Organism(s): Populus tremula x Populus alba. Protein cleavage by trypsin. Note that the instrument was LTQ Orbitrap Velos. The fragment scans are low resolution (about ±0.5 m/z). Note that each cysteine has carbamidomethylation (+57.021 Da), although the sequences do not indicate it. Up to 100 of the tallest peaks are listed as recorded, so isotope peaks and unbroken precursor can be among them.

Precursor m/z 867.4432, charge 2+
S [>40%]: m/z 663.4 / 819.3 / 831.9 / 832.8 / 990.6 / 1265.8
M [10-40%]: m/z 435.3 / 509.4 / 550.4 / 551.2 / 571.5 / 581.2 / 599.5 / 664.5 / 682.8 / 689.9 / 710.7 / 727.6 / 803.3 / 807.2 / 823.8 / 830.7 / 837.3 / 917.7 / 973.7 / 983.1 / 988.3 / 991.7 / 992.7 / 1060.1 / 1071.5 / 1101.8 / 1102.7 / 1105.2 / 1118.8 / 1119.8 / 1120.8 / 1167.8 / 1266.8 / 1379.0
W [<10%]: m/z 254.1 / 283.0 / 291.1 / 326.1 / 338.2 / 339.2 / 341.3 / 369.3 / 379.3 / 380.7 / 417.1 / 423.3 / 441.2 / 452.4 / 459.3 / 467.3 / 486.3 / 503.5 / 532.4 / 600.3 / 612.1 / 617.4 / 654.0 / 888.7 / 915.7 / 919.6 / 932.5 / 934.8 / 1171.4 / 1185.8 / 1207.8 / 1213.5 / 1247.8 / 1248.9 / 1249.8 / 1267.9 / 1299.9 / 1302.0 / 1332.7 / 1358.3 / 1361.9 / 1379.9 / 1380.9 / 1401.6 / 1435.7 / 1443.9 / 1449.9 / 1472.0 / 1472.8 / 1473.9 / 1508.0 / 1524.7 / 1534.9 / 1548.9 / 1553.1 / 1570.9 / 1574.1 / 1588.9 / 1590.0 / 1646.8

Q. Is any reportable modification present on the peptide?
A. The answer is no.

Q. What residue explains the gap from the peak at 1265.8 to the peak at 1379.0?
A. gap=113.2; residue=leucine or isoleucine (L/I); residue mass=113.1

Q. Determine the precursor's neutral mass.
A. Applying (m/z − 1.00728) × 2 yields 1732.872 Da.

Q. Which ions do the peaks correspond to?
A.
* 291.1 = y3 +GSK
* 435.3 = y5 +GS
* 550.4 = y6 +D
* 663.4 = y7 +I
* 819.3 = y9 +GV
* 467.3 = y10²⁺ +N
* 990.6 = y11 +G
* 1118.8 = y12 +Q
* 1265.8 = y13 +F
* 1379.0 = y14 +L
* 689.9 = y14²⁺
* 1449.9 = y15 +A
* 1071.5 = b11
* 1299.9 = b13 +ID
* 1443.9 = b15 +GS
* 532.4 = y6-H2O
* 1247.8 = y13-H2O
* 1361.9 = y14-NH3
* 338.2 = b4-H2O
* 339.2 = b4-NH3
* 452.4 = b5-NH3
* 599.5 = b6-NH3
* 727.6 = b7-NH3
* 1167.8 = b12-NH3
* 1570.9 = b17-NH3
* 441.2 = a5
* 1472.8 = a16
* 551.2 = y6+i
* 664.5 = y7+i
* 991.7 = y11+i
* 1119.8 = y12+i
* 1266.8 = y13+i
* 1379.9 = y14+i

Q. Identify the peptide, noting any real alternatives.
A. LNGALFQGNGVIDGSGSK
Reliability: very strong